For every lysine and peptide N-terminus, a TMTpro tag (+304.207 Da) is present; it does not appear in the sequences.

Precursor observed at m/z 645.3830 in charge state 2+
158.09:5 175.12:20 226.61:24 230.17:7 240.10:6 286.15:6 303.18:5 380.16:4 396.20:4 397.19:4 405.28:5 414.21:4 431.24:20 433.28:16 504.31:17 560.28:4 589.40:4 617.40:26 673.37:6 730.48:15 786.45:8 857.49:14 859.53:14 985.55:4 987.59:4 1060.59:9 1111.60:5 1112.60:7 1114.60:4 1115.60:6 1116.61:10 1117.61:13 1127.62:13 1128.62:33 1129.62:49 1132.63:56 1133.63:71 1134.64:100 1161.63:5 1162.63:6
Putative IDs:
1. QALLEQQR (confidence 99%)
Elemental formula: C49[13C]7H97N15[15N]2O17
Calculated mass: 1288.7424 Da
Precursor error: +7.0 ppm
Matched intensity: 31%
Protein's organism: Mus musculus
Neutral mass: 1288.751 Da
Residues the ladder does not order: none
Peak annotations: 158.09 -> y(1)-NH3 | 175.12 -> y(1) | 286.15 -> y(2)-NH3 | 303.18 -> y(2) | 405.28 -> a(1) | 414.21 -> y(3)-NH3 | 431.24 -> y(3) | 433.28 -> b(1) | 504.31 -> b(2) | 560.28 -> y(4) | 589.40 -> a(3) | 617.40 -> b(3) | 673.37 -> y(5) | 730.48 -> b(4) | 786.45 -> y(6) | 857.49 -> y(7) | 859.53 -> b(5) | 987.59 -> b(6)

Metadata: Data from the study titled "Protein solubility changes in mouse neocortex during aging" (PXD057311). organism=Mus musculus. Sample conditions: run type: fraction series; material: neocortex; fraction: basic pH fraction 64. Digestion: trypsin. Acquisition details: instrument Orbitrap Exploris 480, fragmentation HCD.